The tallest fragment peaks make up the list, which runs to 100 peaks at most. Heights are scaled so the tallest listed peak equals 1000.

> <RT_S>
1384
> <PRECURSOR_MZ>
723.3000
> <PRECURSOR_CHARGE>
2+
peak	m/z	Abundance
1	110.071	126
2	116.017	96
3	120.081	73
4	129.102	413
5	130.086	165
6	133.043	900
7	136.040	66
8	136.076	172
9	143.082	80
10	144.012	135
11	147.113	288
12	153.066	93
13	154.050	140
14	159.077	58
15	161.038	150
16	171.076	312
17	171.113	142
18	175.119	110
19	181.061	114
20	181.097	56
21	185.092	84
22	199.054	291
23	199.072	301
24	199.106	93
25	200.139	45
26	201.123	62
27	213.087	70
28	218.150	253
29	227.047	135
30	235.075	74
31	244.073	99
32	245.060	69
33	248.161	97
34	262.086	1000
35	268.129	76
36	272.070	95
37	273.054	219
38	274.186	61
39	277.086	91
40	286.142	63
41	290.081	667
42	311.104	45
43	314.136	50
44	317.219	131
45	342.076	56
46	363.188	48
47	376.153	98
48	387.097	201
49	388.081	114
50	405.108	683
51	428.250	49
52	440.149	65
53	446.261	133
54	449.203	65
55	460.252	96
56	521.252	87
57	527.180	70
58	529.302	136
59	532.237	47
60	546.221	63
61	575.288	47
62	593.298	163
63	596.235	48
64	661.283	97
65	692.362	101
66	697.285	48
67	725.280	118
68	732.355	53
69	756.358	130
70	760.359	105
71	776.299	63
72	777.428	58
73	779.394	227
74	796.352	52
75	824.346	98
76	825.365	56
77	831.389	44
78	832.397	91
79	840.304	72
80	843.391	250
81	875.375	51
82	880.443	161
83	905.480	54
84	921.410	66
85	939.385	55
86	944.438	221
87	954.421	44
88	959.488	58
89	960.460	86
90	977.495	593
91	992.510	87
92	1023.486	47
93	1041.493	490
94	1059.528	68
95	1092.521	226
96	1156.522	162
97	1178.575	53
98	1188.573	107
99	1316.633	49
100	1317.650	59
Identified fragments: 147.113 is y1, 218.150 is y2, 317.219 is y3, 446.261 is y4, 593.298 is y5, 756.358 is y6, 843.391 is y7, 944.438 is y8, 1041.493 is y9, 521.252 is y9(2+), 1156.522 is y10, 290.081 is b2, 405.108 is b3, 129.102 is y1-H2O, 130.086 is y1-NH3, 200.139 is y2-H2O, 201.123 is y2-NH3, 428.250 is y4-H2O, 529.302 is y5-CH4SO, 575.288 is y5-H2O, 692.362 is y6-CH4SO, 779.394 is y7-CH4SO, 880.443 is y8-CH4SO, 977.495 is y9-CH4SO, 1023.486 is y9-H2O, 1092.521 is y10-CH4SO, 272.070 is b2-H2O, 387.097 is b3-H2O, 133.043 is a1, 262.086 is a2, 171.113 is internal VA, 181.097 is internal PT-H2O, 185.092 is internal DP-CO, 199.106 is internal PT, 213.087 is internal DP, 268.129 is internal PTS-H2O, 277.086 is internal M[Oxidation]E, 286.142 is internal PTS, 311.104 is internal YM[Oxidation], 314.136 is internal DPT, 376.153 is internal M[Oxidation]EV, 440.149 is internal YM[Oxidation]E, 449.203 is internal PTSY, 527.180 is internal SYM[Oxidation]E, 596.235 is internal PTSYM[Oxidation], 725.280 is internal PTSYM[Oxidation]E, 136.076 is immonium Y
Proposed sequence: C[Carbamidomethyl]EDPTSYM[Oxidation]EVAK
Certainty: 99%
PTMs: carbamidomethylation on C1 and oxidation on M8
Elemental formula: C59H92N14O24S2
Monoisotopic mass: 1444.5850 Da
Share of listed intensity explained: 66%
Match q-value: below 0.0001
Taxon: Homo sapiens

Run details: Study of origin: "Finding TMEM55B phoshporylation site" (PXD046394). The sample material stems from Homo sapiens. Sample conditions: strain: U2OS; material: cells; genotype: TMEM55B wild type-GFP expression (adenovirus); treatment: sodium arsenite; dose: 300 µM; time: 2 h; extract: GFP pull-down, gel band, chymotrypsin digest. Instrument and fragmentation method: Orbitrap Fusion Lumos, HCD.